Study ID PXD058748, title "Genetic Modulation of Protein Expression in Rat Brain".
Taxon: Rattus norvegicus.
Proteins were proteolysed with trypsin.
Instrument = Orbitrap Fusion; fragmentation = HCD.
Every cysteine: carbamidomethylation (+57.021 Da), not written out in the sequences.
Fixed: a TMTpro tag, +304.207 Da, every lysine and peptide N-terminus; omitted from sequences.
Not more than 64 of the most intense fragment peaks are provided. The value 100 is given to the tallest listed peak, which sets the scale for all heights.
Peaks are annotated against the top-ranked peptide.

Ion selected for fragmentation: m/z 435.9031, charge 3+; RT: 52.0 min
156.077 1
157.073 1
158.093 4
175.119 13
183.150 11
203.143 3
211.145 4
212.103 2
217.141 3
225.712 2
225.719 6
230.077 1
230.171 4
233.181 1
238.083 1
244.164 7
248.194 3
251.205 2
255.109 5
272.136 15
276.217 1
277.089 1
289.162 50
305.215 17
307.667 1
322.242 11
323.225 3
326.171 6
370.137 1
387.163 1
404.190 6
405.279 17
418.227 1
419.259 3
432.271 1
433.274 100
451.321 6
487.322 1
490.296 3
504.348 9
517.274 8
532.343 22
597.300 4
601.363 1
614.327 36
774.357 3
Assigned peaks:
y1	175.119
y2	289.162
y3	404.190
y4	517.274
y5	614.327
y5^2	307.667
y6	774.357
b1	433.274
b2	532.343
y1-NH3	158.093
y2-NH3	272.136
y3-NH3	387.163
y5-NH3	597.300
a1	405.279
a2	504.348
PL-CO internal	183.150
PL internal	211.145
DN internal	230.077
PLD internal	326.171
intact tag	305.215
Putative peptide: QVCPLDNR [0.99]
Modifications: only the fixed ones
Molecular formula: C48[13C]7H93N15[15N]2O17S
Theoretical neutral mass: 1304.6832 Da
Explained intensity: 81%
Bonds covered: 7 of 7
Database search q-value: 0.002
Protein: cullin-RING-type E3 NEDD8 transferase (Rbx1, A0A0G2JUC8)
Location: 98-105
Organism: Rattus norvegicus
Neutral mass: 1304.687 Da